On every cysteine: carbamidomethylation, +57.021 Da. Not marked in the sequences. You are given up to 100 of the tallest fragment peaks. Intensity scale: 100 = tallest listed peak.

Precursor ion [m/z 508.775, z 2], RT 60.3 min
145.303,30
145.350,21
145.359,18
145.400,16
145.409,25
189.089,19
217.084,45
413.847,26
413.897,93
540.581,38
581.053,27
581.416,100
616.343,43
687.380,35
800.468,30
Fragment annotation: y5 at 616.343 | y6 +A at 687.380 | y7 +I at 800.468 | b2 +SE at 217.084 | a2 at 189.089
Best candidate: SEIADLNVR
Match probability: 80%
Competing matches: ESLAAIEQR (prob. 5%)
Observed mass: 1015.535 Da

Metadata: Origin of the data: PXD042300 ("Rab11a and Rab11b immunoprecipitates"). The sample comes from Homo sapiens. Sample conditions: strain: HEK293T; material: cell lysate immunoprecipitate; genotype: transient overexpression of 3xFLAG-RAB11A; treatment: pull-down bait: FLAG-RAB11A; extract: anti-FLAG M2 immunoprecipitate, SDS-PAGE in-gel trypsin digest. Digestion was done with trypsin. Instrument: Q Exactive HF; fragmentation: HCD.